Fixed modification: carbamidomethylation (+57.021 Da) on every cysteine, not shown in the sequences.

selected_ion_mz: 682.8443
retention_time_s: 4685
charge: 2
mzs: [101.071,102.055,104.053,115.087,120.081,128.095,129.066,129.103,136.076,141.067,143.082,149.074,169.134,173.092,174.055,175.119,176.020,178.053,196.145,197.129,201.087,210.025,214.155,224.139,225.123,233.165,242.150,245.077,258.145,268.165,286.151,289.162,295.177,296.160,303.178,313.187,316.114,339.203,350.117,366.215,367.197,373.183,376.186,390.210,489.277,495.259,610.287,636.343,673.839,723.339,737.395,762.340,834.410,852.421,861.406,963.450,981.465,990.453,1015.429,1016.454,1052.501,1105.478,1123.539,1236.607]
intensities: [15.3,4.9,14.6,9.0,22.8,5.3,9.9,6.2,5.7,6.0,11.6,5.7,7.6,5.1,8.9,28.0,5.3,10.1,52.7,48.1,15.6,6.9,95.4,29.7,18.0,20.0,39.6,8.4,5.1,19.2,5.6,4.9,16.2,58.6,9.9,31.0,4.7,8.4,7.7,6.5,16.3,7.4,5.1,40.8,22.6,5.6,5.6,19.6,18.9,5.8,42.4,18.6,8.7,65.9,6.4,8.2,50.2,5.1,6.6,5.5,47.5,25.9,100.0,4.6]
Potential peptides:
1. QLAAEDTFVSQR 99%
Chemical formula: C58H93N17O21 | Error: +0.6 ppm | Intensity explained: 72% | Protein: Uncharacterized protein (LtaPh_0503500, A0A640K7X8) | Organism: Leishmania tarentolae | Neutral mass: 1363.674 Da | Order not fixed by the main ion series: Q1-L2
Fragment assignments: 175.119 (y1), 303.178 (y2), 390.210 (y3), 489.277 (y4), 636.343 (y5), 737.395 (y6), 852.421 (y7), 981.465 (y8), 1052.501 (y9), 1123.539 (y10), 242.150 (b2), 313.187 (b3), 286.151 (y2-17), 373.183 (y3-17), 834.410 (y7-18), 963.450 (y8-18), 224.139 (b2-18), 225.123 (b2-17), 295.177 (b3-18), 296.160 (b3-17), 366.215 (b4-18), 367.197 (b4-17), 495.259 (b5-18), 610.287 (b6-18), 101.071 (a1), 214.155 (a2), 673.839 (p-18(2+)), 115.087 (internal AA-28), 143.082 (internal AA), 173.092 (internal AE-28), 201.087 (internal AE), 245.077 (internal ED), 316.114 (internal AED), 102.055 (immonium E), 120.081 (immonium F)

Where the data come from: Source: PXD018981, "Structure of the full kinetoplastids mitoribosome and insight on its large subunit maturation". The study's record names Leishmania tarentolae and Trypanosoma cruzi cruzi. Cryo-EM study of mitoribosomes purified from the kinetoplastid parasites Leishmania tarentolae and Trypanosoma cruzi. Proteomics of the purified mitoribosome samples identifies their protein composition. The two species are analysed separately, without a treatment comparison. Protease used: trypsin. Spectra were acquired on Q Exactive.